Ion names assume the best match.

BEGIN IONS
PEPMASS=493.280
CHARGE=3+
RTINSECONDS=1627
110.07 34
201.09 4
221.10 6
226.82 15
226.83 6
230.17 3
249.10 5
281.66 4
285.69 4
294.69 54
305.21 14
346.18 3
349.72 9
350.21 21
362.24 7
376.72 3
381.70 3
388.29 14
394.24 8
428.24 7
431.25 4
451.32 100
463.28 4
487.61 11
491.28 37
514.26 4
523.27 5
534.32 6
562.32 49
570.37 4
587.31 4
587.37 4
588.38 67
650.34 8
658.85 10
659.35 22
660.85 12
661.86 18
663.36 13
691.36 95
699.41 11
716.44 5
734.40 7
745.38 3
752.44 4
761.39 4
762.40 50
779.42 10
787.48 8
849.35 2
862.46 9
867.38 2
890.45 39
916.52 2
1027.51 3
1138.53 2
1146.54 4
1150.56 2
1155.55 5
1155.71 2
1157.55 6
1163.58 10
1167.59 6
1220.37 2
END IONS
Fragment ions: y1 (451.32), b4 (691.36), y2 (588.38), y2^2 (294.69), b5 (762.40), b3 (562.32), b6 (890.45), b2 (491.28), H immonium (110.07), y3-NH3^2 (350.21), whole tag (305.21), a4 (663.36), y3-NH3 (699.41), prec-NH3^3 (487.61), a6 (862.46), y4^2 (394.24), y4 (787.48), b1 (362.24), a5 (734.40), a3 (534.32), y3 (716.44), a2 (463.28), y2-H2O (570.37), int. EA (201.09), b7^2 (514.26), b7 (1027.51), y5 (916.52)
Best candidate: [TMTpro]-GEAEAQHK[TMTpro] (prob. 99%)
Mods: a TMTpro tag on the N-terminus and a TMTpro tag on K8
Calculated monoisotopic mass: 1476.8182 Da
Intensity explained: 74%
Backbone bonds with an ion: 7 of 7
Precursor neutral mass: 1476.818 Da

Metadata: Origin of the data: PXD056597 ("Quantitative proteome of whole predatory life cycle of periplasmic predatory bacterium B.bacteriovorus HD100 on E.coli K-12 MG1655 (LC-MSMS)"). Derived from Bdellovibrio bacteriovorus HD100. Proteolytic enzyme: trypsin. Data acquired on Orbitrap Fusion Lumos.